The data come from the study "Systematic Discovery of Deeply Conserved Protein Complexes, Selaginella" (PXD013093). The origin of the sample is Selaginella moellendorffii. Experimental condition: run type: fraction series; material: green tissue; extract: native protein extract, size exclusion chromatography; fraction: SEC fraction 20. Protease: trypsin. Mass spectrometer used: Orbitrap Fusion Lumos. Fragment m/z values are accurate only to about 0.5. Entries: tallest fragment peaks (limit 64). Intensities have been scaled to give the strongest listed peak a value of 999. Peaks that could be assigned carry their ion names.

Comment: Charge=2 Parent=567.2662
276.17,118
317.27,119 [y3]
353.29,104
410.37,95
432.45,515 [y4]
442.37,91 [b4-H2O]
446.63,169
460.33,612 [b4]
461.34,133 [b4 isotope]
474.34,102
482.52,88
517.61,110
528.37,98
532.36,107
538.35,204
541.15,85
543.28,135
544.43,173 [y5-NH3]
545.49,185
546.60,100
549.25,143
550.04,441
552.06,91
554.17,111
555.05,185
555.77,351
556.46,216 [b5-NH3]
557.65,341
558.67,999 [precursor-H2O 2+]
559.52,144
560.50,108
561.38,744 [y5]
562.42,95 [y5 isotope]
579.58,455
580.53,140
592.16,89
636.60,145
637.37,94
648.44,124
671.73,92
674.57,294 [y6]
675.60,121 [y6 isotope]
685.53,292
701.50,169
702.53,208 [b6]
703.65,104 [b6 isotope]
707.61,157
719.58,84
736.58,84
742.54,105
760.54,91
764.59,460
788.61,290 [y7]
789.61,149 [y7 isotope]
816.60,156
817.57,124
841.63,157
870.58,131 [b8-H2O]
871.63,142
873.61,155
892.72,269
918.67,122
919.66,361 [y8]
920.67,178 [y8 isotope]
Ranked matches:
1) VDMNIEDAAR (99%)
Bond coverage: 6 of 9
Taxon: Selaginella moellendorffii
Precursor neutral mass: 1132.518 Da
Residues whose order the peaks leave open: V1-D2, A8-R10